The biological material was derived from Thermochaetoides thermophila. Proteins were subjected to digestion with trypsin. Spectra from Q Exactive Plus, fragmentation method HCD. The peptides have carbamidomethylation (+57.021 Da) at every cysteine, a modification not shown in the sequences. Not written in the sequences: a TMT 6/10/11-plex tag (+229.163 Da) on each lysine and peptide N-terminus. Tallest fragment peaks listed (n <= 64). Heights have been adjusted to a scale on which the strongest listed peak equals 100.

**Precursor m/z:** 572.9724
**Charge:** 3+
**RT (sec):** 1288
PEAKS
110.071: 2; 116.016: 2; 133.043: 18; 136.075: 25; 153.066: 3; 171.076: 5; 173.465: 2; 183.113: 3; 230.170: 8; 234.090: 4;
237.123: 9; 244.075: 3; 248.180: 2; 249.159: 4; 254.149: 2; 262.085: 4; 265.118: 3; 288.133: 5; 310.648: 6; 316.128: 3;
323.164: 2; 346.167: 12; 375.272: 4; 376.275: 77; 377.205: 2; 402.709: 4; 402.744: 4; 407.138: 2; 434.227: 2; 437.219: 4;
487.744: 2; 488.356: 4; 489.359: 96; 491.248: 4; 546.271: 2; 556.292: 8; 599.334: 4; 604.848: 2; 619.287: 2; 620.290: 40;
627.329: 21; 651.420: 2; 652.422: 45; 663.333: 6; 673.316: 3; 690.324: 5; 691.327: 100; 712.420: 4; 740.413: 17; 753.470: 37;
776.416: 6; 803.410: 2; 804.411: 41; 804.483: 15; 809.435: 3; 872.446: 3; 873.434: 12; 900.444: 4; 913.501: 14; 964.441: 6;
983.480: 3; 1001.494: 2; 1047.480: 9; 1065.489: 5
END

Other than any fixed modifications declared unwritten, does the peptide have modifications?
Yes. On the peptide: oxidation on M1.

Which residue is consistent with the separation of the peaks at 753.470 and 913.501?
A gap of 160.031 fits cysteine (C) with carbamidomethylation, residue mass 160.031.

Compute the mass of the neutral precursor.
Multiplying (m/z − 1.00728) by 3 gives a neutral mass of 1715.895 Da.

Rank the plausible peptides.
M[Oxidation]GGEALCTYIK
Conf.: confident, 99%
Could also be: none in contention

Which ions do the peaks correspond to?
376.275 -> y1 +K, 489.359 -> y2 +I, 652.422 -> y3 +Y, 753.470 -> y4 +T, 913.501 -> y5 +C, 377.205 -> b1 +M[Oxidation], 434.227 -> b2 +G, 491.248 -> b3 +G, 620.290 -> b4 +E, 691.327 -> b5 +A, 804.411 -> b6 +L, 964.441 -> b7 +C, 1065.489 -> b8 +T, 556.292 -> b4-CH4SO, 627.329 -> b5-CH4SO, 673.316 -> b5-H2O, 740.413 -> b6-CH4SO, 900.444 -> b7-CH4SO, 1001.494 -> b8-CH4SO, 1047.480 -> b8-H2O, 663.333 -> a5, 776.416 -> a6, 234.090 -> int CT-CO, 237.123 -> int TY-CO, 244.075 -> int CT-H2O, 262.085 -> int CT, 265.118 -> int TY, 133.043 -> imm(C(cam)), 136.075 -> imm(Y), 230.170 -> tag ion

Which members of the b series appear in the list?
b1, b2, b3, b4, b5, b6, b7 and b8.